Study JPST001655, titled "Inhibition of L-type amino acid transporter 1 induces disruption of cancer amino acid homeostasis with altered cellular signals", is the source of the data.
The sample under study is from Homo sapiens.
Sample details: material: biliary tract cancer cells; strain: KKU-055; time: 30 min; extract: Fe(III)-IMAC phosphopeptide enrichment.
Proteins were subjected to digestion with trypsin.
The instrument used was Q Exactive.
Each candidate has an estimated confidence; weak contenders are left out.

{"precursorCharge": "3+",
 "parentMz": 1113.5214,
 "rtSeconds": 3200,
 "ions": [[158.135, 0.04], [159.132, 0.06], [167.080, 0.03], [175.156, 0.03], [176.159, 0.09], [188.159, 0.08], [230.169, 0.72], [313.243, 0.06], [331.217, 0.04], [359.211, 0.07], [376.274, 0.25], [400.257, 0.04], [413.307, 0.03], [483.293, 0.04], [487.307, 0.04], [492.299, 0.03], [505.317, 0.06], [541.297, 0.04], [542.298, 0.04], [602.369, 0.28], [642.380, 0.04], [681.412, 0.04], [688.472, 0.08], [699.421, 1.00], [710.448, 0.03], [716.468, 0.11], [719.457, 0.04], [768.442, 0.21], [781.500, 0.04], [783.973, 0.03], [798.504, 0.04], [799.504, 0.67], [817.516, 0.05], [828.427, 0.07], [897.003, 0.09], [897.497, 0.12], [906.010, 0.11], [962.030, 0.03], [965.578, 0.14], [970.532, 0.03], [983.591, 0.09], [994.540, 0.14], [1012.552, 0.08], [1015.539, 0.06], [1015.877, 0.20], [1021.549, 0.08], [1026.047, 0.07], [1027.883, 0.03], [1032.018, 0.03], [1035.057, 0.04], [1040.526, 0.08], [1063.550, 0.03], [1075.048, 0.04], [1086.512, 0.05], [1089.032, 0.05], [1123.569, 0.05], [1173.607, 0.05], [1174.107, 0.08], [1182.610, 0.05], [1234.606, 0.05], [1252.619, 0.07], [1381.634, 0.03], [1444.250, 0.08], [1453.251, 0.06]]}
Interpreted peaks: none made
Interpretation: no reliable match
Measured neutral mass: 3337.542 Da